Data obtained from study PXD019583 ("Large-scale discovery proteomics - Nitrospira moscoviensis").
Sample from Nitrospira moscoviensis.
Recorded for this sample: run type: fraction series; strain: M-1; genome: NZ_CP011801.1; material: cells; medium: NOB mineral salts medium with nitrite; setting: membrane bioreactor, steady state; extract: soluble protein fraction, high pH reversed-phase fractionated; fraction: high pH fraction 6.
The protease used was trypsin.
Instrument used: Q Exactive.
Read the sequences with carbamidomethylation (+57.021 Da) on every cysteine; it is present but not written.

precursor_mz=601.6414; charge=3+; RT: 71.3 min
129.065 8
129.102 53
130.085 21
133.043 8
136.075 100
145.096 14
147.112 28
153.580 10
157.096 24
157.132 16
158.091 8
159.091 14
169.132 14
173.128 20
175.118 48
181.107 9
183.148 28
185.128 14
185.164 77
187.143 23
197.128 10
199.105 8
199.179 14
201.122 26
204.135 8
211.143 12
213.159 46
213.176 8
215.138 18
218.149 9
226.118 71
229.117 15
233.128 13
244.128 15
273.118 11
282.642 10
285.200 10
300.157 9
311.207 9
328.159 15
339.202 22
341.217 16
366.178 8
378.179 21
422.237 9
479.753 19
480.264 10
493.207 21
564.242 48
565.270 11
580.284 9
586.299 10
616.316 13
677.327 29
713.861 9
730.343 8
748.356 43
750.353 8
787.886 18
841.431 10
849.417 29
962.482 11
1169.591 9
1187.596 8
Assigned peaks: y1 at 147.112, y2 at 218.149, y3 at 378.179, y4 at 493.207, y5 at 564.242, y6 at 677.327, y7 at 748.356, y8 at 849.417, y9 at 962.482, y11 at 1187.596, b2 at 213.159, b7 at 616.316, b9 at 841.431, y1-H2O at 129.102, y1-NH3 at 130.085, y2-NH3 at 201.122, y7-H2O at 730.343, y7-NH3++ at 366.178, y11-H2O at 1169.591, b4-H2O at 339.202, a2 at 185.164, int VSG-H2O at 226.118, int VSG at 244.128, int SGAG at 273.118, int IAD at 300.157, Imm-C(cam) at 133.043
Assignment: IVSGAGMPQLTAIADCAK
Match confidence: near certain
Mods: only the fixed ones | Chemical formula: C76H131N21O25S2 | Monoisotopic mass: 1801.9066 Da | Bonds covered: 11 of 17 | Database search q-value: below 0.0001 | Source protein: Inosine-5'-monophosphate dehydrogenase (guaB, A0A0K2G9X3) | Protein's organism: Nitrospira moscoviensis